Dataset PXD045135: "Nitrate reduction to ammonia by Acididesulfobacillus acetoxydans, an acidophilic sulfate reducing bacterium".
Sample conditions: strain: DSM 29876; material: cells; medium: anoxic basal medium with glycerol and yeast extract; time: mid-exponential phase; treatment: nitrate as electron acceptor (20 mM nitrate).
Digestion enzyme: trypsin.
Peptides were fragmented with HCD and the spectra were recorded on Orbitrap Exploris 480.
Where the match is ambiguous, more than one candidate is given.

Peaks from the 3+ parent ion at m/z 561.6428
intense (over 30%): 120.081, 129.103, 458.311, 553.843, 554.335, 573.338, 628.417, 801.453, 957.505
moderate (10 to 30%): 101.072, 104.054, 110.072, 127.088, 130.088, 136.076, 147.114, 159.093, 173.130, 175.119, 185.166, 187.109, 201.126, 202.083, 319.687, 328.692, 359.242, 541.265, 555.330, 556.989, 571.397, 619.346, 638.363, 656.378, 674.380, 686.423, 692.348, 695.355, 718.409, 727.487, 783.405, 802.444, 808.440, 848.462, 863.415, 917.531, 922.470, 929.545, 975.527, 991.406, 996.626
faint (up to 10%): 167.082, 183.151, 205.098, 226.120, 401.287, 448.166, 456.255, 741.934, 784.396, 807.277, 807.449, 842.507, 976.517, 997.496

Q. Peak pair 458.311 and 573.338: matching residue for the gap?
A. Spacing 115.027 -> aspartate (D), residue mass 115.027.

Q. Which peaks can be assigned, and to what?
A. y4 = 458.311, y5 = 573.338, y7 = 801.453, y1 = 175.119, b7 = 783.405, y5-H2O = 555.330, internal PLSQD = 541.265, y6 = 686.423, imm Q = 101.072, y3 = 359.242, b9 = 997.496, b2-NH3 = 226.120

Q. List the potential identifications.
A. NKPLSQDVDLDVLAR
Posterior probability: 99%

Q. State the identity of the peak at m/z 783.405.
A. That peak, m/z 783.405, is b7: the first 7 residues (NKPLSQD), charge 1+.